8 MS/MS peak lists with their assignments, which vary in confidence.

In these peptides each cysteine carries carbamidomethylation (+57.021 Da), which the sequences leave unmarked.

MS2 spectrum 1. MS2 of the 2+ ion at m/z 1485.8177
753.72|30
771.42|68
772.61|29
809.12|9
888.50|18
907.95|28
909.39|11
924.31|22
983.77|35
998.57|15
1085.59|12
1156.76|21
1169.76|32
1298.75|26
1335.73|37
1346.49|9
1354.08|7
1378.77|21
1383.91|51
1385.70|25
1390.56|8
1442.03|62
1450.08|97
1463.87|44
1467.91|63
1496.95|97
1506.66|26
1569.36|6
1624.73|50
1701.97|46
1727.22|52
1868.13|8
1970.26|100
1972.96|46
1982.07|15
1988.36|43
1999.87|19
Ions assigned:
  771.42 y7
  772.61 y7 13C
  909.39 b8-H2O
  983.77 y9
  998.57 b9
  1085.59 b10
  1169.76 y11
  1346.49 b12
  1383.91 y13
  1385.70 b13-H2O
  1496.95 y14
  1624.73 y16
  1868.13 y18-H2O
  1972.96 y19
Best candidate: VTPLQQM[+15.9949]LASCTGAILTSVIVTPLDVVK (probable, 90%)
Monoisotopic mass: 2969.6181 Da
Protein match: Mitochondrial glutathione transporter SLC25A40 (SLC25A40, Q8TBP6)

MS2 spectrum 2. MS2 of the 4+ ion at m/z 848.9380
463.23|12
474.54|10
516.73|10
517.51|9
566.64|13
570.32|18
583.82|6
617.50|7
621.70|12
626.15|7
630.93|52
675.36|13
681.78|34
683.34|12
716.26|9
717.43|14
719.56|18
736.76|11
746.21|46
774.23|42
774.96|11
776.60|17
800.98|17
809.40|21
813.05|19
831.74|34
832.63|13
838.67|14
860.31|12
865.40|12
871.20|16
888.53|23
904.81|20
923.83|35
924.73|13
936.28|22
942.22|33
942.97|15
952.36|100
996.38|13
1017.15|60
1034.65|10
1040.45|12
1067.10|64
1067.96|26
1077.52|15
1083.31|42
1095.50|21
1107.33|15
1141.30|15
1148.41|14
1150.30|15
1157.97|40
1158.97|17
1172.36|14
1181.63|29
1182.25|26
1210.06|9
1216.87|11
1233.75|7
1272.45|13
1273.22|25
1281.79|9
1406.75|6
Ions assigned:
  570.32 y4
  630.93 b12++
  681.78 b13++
  683.34 y5
  719.56 b7
  746.21 b14++
  774.23 b15++ or y13++
  809.40 y14++
  831.74 b16++
  888.53 b17++
  923.83 y16++ or b18++
  942.22 b27+++
  952.36 y17++
  996.38 b28+++
  1067.10 y19++
  1095.50 y9
  1216.87 y22++
Best candidate: KEPPPAVLEADLTEGDLANSHLPSEVLYM[+15.9949]LK (confident, 99%)
Monoisotopic mass: 3391.7221 Da
Protein match: Patatin-like phospholipase domain-containing protein 6 (PNPLA6, Q8IY17)

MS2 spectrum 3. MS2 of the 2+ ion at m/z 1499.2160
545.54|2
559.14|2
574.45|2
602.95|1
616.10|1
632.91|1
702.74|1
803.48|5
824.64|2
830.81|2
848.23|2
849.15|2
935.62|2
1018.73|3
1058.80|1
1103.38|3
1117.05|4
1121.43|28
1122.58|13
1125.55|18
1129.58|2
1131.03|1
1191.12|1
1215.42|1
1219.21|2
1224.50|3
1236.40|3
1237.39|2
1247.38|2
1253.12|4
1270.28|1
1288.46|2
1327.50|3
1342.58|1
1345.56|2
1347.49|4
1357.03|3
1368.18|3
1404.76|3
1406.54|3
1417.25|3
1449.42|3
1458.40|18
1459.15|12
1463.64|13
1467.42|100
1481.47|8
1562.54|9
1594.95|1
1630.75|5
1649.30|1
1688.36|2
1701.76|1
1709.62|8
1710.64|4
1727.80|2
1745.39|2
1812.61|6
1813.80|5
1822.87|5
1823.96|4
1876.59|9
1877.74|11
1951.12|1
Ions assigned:
  848.23 y7
  1103.38 y9-H2O
  1121.43 y9
  1122.58 y9 13C
  1125.55 y20++
  1236.40 y10
  1237.39 y10 13C
  1288.46 b12
  1347.49 y25++
  1404.76 y26++
  1406.54 y12
  1463.64 y13
  1562.54 y14
  1630.75 b16-H2O
  1709.62 y15
  1710.64 y15 13C
  1822.87 y16
  1823.96 y16 13C
  1876.59 b18
  1877.74 b18 13C
Best candidate: [+42.0106]-M[+15.9949]NNSGADEIGKLFVGGLDWSTTQETLR (confident, 99%)
Monoisotopic mass: 2996.4186 Da
Protein match: DAZ-associated protein 1 (DAZAP1, Q96EP5)

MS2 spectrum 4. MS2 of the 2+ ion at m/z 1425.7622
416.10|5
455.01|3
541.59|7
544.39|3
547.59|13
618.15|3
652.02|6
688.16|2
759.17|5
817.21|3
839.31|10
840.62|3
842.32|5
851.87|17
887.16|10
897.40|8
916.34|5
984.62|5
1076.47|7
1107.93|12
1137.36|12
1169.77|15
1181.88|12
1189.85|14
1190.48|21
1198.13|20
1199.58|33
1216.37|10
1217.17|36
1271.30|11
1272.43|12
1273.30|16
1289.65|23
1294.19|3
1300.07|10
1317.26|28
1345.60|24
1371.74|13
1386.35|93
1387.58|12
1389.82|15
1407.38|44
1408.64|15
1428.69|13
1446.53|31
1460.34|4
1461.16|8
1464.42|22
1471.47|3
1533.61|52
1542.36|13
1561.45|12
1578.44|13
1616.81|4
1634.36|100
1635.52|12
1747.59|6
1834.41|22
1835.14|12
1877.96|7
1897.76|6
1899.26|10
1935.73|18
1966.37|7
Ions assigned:
  618.15 y6
  759.17 b7
  887.16 a9
  897.40 b9-H2O
  1137.36 y22-H2O++
  1216.37 b12
  1272.43 y12
  1317.26 b13
  1386.35 y13
  1389.82 y26++
  1446.53 b14-H2O
  1464.42 b14
  1533.61 y14
  1561.45 b15-NH3
  1578.44 b15
  1634.36 y15
  1635.52 y15 13C
  1747.59 y16
  1935.73 y18
Best candidate: AIM[+15.9949]NLVTGVTSLTFNPTTEILAIASEK (probable, 90%)
Monoisotopic mass: 2849.5096 Da
Protein match: U3 small nucleolar RNA-associated protein 18 homolog (UTP18, Q9Y5J1)

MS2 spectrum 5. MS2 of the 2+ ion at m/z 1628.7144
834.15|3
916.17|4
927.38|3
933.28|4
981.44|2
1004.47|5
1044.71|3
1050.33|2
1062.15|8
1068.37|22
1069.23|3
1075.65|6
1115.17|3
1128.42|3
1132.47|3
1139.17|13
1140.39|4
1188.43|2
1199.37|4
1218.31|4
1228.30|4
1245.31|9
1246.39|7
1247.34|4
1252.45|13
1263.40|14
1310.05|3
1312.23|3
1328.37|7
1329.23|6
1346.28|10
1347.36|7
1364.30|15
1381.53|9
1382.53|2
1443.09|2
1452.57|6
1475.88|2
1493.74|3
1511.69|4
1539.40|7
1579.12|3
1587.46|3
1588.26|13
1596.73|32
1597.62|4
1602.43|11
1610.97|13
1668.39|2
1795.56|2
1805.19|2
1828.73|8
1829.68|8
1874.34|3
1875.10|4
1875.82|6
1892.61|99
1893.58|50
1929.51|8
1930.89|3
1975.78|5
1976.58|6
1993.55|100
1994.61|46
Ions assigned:
  834.15 y7
  933.28 b9-NH3
  981.44 y8
  1050.33 y9-H2O
  1062.15 b10-NH3
  1068.37 y9
  1069.23 y9 13C
  1139.17 y10
  1245.31 b12-H2O
  1252.45 y11
  1263.40 b12
  1346.28 b13-H2O
  1364.30 b13
  1381.53 y12
  1382.53 y12 13C
  1452.57 y13
  1511.69 y28++
  1539.40 y14
  1795.56 y16
  1892.61 y17
  1893.58 y17 13C
  1975.78 y18-H2O
  1976.58 y18-H2O 13C
  1993.55 y18
  1994.61 y18 13C
Best candidate: SM[+15.9949]ANEANSEEAITPQQSAELASM[+15.9949]ELNESSR (probable, 90%)
Monoisotopic mass: 3255.4143 Da
Protein match: Nuclear receptor corepressor 2 (NCOR2, Q9Y618)

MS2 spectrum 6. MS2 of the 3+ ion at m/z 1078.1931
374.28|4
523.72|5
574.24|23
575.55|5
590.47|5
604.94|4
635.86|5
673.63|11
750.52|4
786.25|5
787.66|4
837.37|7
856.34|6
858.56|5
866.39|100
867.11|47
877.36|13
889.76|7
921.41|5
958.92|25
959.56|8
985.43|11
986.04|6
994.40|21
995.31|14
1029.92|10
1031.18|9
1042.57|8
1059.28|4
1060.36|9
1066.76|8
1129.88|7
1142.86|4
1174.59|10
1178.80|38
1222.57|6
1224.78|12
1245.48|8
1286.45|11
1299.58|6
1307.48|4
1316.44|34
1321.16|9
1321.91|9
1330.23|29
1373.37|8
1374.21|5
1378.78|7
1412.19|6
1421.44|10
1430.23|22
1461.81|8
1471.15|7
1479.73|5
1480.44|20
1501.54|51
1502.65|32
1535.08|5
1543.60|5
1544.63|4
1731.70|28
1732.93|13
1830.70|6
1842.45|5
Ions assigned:
  374.28 y3
  574.24 y5
  786.25 y7
  866.39 y15++
  877.36 b8
  958.92 y17++
  985.43 y18-H2O++
  994.40 y18++
  1029.92 y19++
  1042.57 y9
  1129.88 y21++
  1174.59 b11
  1178.80 y22++
  1245.48 b12
  1299.58 b13-NH3
  1316.44 b13 or y25++
  1321.16 b25-H2O++
  1330.23 b25++
  1421.44 b27-H2O++ or b27-NH3++
  1430.23 b27++
  1479.73 b28++
  1501.54 b15
  1502.65 b15 13C
  1731.70 y15
Best candidate: KTQEDTSSPLSAAGQPENM[+15.9949]DSQQLVSLVQK (confident, 99%)
Monoisotopic mass: 3231.5565 Da
Protein match: Transformation/transcription domain-associated protein (TRRAP, Q9Y4A5)

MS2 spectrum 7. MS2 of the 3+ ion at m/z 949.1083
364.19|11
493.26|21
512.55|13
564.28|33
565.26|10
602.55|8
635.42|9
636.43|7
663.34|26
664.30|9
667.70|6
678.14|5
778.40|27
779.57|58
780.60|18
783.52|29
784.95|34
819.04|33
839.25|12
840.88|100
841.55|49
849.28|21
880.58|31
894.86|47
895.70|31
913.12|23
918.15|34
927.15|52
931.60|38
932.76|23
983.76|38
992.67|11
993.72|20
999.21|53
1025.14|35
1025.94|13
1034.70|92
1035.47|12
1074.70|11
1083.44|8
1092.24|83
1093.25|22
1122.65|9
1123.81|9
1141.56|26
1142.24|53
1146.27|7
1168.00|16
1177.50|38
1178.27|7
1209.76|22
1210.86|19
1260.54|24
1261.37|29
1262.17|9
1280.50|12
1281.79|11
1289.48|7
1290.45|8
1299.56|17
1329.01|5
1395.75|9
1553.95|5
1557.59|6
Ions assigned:
  880.58 b8
  983.76 y18++
  1074.70 y20-H2O++
  1083.44 y20++
Best candidate: TAM[+15.9949]SSWLSTFTTSTSQSLTEPPDEKP (possible, 60%)

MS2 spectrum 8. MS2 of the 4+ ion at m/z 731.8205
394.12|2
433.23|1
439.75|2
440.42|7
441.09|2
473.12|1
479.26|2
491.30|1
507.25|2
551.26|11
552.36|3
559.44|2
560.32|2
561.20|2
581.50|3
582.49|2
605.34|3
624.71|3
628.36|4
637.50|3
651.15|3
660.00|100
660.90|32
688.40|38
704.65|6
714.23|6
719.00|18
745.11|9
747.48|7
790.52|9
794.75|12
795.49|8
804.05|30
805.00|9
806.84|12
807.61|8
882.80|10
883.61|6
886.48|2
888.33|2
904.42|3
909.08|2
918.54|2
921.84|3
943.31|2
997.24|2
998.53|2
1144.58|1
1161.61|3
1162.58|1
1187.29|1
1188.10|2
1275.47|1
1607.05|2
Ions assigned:
  394.12 b3
  479.26 a4
  507.25 b4
  551.26 y5
  552.36 y5 13C
  660.00 y12++
  719.00 b13++
  745.11 y14++
  747.48 b14++
  794.75 y15++ or b15-H2O++
  804.05 b15++
  806.84 y23+++
  882.80 y25+++
  886.48 y8
  904.42 b7
Best candidate: YDDLPHYGGM[+15.9949]DGVGIPSTM[+15.9949]YGDPHAAR (probable, 90%)
Monoisotopic mass: 2923.2541 Da
Protein match: Homeobox protein Meis1 (MEIS1, O00470)

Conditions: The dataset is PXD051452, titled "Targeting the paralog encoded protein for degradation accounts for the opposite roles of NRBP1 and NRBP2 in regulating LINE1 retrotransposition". The sample comes from Homo sapiens. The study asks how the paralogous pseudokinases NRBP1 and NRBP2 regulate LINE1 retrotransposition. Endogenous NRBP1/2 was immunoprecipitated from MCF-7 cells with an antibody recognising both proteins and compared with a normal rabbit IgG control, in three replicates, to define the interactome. Enzyme: trypsin. The fragment scans are low resolution (about ±0.5 m/z).